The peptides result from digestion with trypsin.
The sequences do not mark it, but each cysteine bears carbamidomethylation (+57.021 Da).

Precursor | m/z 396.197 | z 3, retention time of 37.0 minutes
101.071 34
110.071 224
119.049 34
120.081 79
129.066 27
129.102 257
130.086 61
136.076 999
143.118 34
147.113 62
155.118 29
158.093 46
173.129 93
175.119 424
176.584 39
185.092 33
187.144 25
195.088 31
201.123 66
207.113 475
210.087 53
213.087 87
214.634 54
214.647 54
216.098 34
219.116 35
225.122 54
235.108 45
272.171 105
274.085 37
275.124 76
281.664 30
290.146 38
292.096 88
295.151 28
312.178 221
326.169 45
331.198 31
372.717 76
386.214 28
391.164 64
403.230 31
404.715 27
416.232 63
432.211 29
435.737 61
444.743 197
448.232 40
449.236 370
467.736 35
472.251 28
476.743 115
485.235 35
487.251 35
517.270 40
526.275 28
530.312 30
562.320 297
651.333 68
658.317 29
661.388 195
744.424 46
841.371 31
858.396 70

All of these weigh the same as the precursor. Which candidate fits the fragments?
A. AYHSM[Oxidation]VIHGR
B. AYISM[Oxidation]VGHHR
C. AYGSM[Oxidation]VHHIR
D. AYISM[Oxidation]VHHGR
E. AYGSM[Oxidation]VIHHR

Answer: E
b and y ions matched in the spectrum: 3 for A, 6 for B, 9 for C, 3 for D and 12 for E.

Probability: 0.99
Explained peaks: 175.12 [y1+], 312.18 [y2+], 449.24 [y3+], 225.12 [y3++], 562.32 [y4+], 281.66 [y4++], 661.39 [y5+], 331.20 [y5++], 404.72 [y6++], 448.23 [y7++], 476.74 [y8++], 235.11 [b2+], 158.09 [y1-NH3+], 295.15 [y2-NH3+], 432.21 [y3-NH3+], 744.42 [y6-CH4SO+], 372.72 [y6-CH4SO++], 416.23 [y7-CH4SO++], 444.74 [y8-CH4SO++], 467.74 [y8-H2O++], 207.11 [a2+], 274.09 [int. GSM[Oxidation]-H2O], 275.12 [int. HH], 292.10 [int. GSM[Oxidation]], 391.16 [int. GSM[Oxidation]V], 110.07 [immonium H], 136.08 [immonium Y]